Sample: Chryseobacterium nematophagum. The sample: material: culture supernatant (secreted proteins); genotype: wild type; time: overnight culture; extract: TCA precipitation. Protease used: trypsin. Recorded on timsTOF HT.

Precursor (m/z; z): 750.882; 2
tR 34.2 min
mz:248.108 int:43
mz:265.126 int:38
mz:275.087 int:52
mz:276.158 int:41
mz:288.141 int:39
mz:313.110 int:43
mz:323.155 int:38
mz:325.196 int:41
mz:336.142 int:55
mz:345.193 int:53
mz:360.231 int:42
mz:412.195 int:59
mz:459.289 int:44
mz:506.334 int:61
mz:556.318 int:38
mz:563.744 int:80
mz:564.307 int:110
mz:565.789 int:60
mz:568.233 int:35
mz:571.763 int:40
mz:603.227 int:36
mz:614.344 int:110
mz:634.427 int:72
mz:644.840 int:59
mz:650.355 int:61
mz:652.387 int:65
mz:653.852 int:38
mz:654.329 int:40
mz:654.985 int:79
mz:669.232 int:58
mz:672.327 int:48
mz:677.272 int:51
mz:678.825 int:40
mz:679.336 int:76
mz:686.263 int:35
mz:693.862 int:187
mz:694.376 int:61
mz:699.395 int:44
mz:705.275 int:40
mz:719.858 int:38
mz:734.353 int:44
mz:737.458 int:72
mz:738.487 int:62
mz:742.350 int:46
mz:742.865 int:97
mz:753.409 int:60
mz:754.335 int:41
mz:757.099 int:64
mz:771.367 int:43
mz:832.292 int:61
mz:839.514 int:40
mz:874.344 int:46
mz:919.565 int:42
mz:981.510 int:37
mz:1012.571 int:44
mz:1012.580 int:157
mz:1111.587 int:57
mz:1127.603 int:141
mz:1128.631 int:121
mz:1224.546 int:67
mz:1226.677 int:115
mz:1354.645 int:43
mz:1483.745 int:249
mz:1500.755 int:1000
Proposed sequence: NC(cam)VDNTYKFVLK
ID confidence: near certain, 99%
Also possible: none close
Calculated mass: 1499.7443 Da; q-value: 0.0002; Protein's organism: Chryseobacterium nematophagum; Precursor neutral mass: 1499.749 Da; Residues the ladder does not order: N5-Y7, F9-L11
Fragment ions:
1500.755,p
693.862,y11++
1012.580,y8
1127.603,y9
1226.677,y10
564.307,y9++
634.427,y5
1224.546,b10-NH3
506.334,y4
1354.645,b11
360.231,int. FVL
686.263,b6-H2O